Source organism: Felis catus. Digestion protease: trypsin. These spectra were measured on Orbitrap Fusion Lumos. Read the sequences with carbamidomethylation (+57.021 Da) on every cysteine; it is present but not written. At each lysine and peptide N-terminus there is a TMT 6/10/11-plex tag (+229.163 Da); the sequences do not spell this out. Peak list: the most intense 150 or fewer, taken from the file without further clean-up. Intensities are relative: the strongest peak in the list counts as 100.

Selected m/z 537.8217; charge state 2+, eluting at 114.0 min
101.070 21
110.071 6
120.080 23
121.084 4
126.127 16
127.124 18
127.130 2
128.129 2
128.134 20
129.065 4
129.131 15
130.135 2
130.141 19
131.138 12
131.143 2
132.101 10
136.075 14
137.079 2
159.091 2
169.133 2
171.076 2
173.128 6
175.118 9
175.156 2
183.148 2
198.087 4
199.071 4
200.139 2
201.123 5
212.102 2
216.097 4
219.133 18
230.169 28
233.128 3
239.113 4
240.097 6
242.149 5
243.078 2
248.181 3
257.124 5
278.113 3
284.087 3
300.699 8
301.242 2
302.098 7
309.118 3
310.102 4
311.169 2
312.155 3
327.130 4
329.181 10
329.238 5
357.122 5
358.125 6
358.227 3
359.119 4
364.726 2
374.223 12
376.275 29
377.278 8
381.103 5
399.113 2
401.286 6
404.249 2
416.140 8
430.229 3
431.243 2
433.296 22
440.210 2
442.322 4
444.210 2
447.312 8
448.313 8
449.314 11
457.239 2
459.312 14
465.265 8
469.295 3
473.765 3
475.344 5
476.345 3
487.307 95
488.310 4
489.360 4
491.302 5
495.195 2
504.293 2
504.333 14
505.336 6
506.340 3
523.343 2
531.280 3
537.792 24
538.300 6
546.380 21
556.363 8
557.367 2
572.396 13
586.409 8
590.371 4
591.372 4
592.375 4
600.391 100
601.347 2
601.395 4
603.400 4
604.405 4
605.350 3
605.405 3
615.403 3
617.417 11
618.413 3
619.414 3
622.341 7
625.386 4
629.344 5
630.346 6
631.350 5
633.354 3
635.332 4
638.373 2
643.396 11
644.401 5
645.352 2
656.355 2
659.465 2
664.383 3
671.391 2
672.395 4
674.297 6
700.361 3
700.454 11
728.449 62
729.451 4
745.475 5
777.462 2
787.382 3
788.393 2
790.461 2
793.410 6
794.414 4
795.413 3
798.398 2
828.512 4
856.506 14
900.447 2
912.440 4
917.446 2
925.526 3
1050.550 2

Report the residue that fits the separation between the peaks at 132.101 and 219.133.
Spacing 87.032 -> serine (S), residue mass 87.032.

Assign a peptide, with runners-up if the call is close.
#1 GSLLQQSL - confident, 99%

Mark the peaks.
600.39: b4, 487.31: b3, 728.45: b5, 230.17: cleaved tag, 101.07: Q immonium, 128.13: tag reporter, 130.14: tag reporter, 219.13: y2, 127.12: tag reporter, 126.13: tag reporter, 129.13: tag reporter, 459.31: a3, 856.51: b6, 572.40: a4, 131.14: tag reporter, 374.22: b2, 700.45: a5, 132.10: y1, 329.18: y3-H2O, 201.12: y2-H2O, 729.45: b5 13C, 828.51: a6, 488.31: b3 13C, 601.40: b4 13C, 925.53: b7-H2O, 469.30: b3-H2O, 127.13: tag reporter, 457.24: y4-H2O, 131.14: tag reporter, 128.13: tag reporter, 130.14: tag reporter
Probably co-isolated: SNFGYNIPLK [z=3] - 376.28: y1, 431.24: b2, 489.36: y2, 586.41: y3, 635.33: b4, 798.40: b5, 912.44: b6